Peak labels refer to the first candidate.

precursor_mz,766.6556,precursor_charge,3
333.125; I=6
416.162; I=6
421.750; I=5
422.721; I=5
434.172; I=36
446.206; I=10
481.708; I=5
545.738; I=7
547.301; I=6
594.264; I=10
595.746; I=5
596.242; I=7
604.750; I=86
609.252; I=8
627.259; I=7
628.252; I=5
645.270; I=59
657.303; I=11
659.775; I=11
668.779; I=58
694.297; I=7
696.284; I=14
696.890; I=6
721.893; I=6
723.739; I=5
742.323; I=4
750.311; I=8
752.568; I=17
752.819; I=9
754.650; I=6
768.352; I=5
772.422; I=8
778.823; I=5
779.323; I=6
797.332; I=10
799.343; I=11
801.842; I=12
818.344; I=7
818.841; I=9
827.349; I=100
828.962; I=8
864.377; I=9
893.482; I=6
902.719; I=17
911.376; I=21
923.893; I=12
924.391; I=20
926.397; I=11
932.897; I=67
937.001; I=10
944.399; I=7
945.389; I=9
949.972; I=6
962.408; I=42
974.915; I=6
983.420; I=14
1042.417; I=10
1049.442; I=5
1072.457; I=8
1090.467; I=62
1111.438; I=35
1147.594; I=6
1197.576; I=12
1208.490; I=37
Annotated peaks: y5 (609.252); y6 +S (696.284); y7 +T (797.332); y8 +N (911.376); y9 +M (1042.417); y10 +S[Dehydrated] (1111.438); y11 +P (1208.490); y11++ (604.750); y12++ +Q (668.779); y13++ +Y (750.311); y14++ +G (778.823); y15++ +P (827.349); y17++ +PN (932.897); y18++ +T (983.420); b3 +NSM (333.125); b4 +T (434.172); b6 +PN (645.270); b7 +P (742.323); b8 +G (799.343); b9 +Y (962.408); b10 +Q (1090.467); y7-H2O (779.323); y11-H2O++ (595.746); y12-H2O++ (659.775); y15-H2O++ (818.344); y15-NH3++ (818.841); y17-H2O++ (923.893); y17-NH3++ (924.391); y18-NH3++ (974.915); b4-H2O (416.162); b6-H2O (627.259); b9-H2O (944.399); b9-NH3 (945.389); b10-H2O (1072.457); internal-PGYQ (446.206); internal-PNPGYQ (657.303); y11-H2O++ M+1 (596.242)
First choice: NSMTPNPGYQPS[Dehydrated]MNTSDMMGR - 90%
Formula: C92H144N28O33S4 | Theoretical neutral mass: 2296.9333 Da | Precursor error: +5.1 ppm | Share of listed intensity explained: 80% | Cleavages seen: 13 of 20 | Protein match: AT-rich interactive domain-containing protein 1A (Arid1a, A2BH40) | Protein's organism: Mus musculus

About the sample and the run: The sample was obtained from Mus musculus. Endogenous BAF complex was immunoprecipitated with an anti-Arid1a antibody from mouse embryonic stem cell nuclear extracts and cross-linked on beads with the MS-cleavable cross-linker DSSO to map protein interaction surfaces. Several independent cross-linking experiments were analysed, revealing cross-links among co-purifying Thrap3, Bclaf1 and Erh. Sample details: strain: mouse embryonic stem cells; material: nuclear extract; treatment: DSSO cross-linking; extract: anti-ARID1A immunoprecipitation, high-pH reversed-phase fractionated. The peptides result from digestion with trypsin. The fragmentation method was CID, and the measurements were made on Orbitrap Fusion Lumos.